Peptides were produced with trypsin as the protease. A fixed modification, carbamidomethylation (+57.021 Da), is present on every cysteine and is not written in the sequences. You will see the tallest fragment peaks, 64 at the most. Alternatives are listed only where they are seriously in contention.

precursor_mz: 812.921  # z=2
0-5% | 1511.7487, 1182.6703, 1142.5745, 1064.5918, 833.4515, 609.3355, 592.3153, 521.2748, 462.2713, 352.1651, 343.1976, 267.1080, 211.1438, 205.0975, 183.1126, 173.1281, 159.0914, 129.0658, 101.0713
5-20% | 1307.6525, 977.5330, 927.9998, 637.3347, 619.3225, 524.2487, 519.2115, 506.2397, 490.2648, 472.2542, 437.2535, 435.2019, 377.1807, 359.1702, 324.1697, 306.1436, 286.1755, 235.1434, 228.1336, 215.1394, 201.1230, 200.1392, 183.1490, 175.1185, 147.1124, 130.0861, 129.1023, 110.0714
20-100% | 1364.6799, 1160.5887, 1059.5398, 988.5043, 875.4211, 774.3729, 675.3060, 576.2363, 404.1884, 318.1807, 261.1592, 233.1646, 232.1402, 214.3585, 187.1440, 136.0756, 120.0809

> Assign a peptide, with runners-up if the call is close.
{"IFGFTALTVVGDGN[Deamidated]GR": "very high"}

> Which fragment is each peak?
imm(F) at 120.08, int(TV-CO) at 173.13, y1 at 175.12, int(TV-H2O) at 183.11, int(LT-CO) at 187.14, int(TV) at 201.12, int(FG) at 205.10, int(LT) at 215.14, y2 at 232.14, a2 at 233.16, b2 at 261.16, int(TAL) at 286.18, int(GFT) at 306.14, b3 at 318.18, int(FGF) at 352.17, int(GFTA) at 377.18, y4 at 404.19, y5 at 519.21, y6 at 576.24, a6 at 609.34, b6-H2O at 619.32, b6 at 637.33, y7 at 675.31, y8 at 774.37, b8-H2O at 833.45, y9 at 875.42, y10 at 988.50, y11 at 1059.54, y12-H2O at 1142.57, y12 at 1160.59, y13 at 1307.65, y14 at 1364.68, y15 at 1511.75

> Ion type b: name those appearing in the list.
b2, b3 and b6.

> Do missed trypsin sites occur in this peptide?
No, none.

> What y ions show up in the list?
y1, y2, y4, y5, y6, y7, y8, y9, y10, y11, y12, y13, y14 and y15.

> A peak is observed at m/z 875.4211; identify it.
m/z 875.4211 is identified as y9, representing the last 9 residues (TVVGDGNGR), charge 1+.